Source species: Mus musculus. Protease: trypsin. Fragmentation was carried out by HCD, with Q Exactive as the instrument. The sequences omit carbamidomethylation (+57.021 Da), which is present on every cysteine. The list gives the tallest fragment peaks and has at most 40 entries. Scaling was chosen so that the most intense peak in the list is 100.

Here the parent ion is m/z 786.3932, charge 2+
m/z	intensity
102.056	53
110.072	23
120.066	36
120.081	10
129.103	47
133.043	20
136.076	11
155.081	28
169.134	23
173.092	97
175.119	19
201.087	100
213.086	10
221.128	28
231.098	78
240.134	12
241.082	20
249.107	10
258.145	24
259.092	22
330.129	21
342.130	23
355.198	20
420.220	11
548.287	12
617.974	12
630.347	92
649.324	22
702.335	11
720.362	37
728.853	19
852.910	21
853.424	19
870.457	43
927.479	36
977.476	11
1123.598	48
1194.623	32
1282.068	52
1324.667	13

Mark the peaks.
102.056	y1-H2O+
120.066	y1+
231.098	y2-H2O+
240.134	b2-H2O+
249.107	y2+
258.145	b2+
330.129	internal AEE
702.335	y7+
853.424	b7-NH3+
870.457	b7+
927.479	b8+
1123.598	b10+
1194.623	b11+

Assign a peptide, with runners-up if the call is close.
KELEEQLGPVAEET
Reliability: high

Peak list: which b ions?
b2, b7, b8, b10 and b11.

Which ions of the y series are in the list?
y1, y2 and y7.

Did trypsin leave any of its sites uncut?
The number of missed sites is 1: after K1.